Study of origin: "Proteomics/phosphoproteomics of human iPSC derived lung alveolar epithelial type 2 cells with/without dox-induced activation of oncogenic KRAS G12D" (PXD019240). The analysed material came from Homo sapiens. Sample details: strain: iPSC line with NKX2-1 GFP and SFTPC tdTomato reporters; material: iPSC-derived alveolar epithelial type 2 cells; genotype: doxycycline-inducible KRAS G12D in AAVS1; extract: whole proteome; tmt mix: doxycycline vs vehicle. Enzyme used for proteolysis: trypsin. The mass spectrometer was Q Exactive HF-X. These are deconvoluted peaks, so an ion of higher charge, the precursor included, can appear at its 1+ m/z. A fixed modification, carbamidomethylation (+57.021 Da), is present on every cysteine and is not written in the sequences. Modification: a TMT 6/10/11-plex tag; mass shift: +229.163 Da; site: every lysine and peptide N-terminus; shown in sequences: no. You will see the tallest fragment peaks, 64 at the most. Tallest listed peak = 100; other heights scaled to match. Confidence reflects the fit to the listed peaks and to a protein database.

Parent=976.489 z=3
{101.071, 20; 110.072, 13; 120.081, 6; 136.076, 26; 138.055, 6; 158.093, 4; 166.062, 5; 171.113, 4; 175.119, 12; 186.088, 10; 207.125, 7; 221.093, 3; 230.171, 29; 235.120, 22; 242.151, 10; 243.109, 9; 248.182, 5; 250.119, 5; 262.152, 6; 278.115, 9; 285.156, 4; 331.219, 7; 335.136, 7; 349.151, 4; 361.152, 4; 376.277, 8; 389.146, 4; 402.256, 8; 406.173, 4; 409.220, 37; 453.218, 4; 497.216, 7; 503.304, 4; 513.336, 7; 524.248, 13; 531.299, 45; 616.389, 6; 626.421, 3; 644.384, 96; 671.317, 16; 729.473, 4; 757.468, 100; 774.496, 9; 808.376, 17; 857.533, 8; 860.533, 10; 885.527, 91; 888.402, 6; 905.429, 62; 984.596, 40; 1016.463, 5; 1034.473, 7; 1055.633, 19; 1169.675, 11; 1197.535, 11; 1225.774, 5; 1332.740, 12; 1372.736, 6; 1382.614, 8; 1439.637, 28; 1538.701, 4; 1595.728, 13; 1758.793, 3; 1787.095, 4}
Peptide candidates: {"TAELLQVANYGVGGQYEPHFDFSR": "confident, 99%"}
Explained intensity: 93%
Bonds covered: 22 of 23
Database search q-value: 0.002
Taxon: Homo sapiens
Neutral mass: 2926.445 Da
Order not fixed by the main ion series: G14-Q15
Identified fragments:
- 757.468: b5
- 644.384: b4
- 885.527: b6
- 905.429: y7
- 531.299: b3
- 984.596: b7
- 409.220: y3
- 230.171: tag ion
- 1439.637: y12
- 136.076: Imm-Y
- 235.120: PH internal
- 101.071: Imm-Q
- 1055.633: b8
- 808.376: y6
- 671.317: y5
- 524.248: y4
- 1595.728: y14
- 110.072: Imm-H
- 175.119: y1
- 1332.740: b10
- 1197.535: y9
- 1169.675: b9
- 186.088: AN internal
- 242.151: LQ internal
- 278.115: NY internal
- 243.109: GGQ internal
- 1382.614: y11
- 857.533: a6
- 402.256: b2
- 1034.473: y8
- 207.125: PH-28 internal
- 331.219: b1
- 497.216: PHFD internal
- 335.136: NYG internal
- 1372.736: b11-17
- 120.081: Imm-F
- 616.389: a4
- 888.402: y7-17
- 262.152: y2
- 1016.463: y8-18
- 250.119: NY-28 internal
- 453.218: y7^2
- 503.304: a3
- 1538.701: y13
- 285.156: VAN internal
- 349.151: ANY internal
- 729.473: a5
- 171.113: VA internal
- 158.093: y1-17
- 406.173: ANYG internal
- 221.093: YG internal
- 1758.793: y15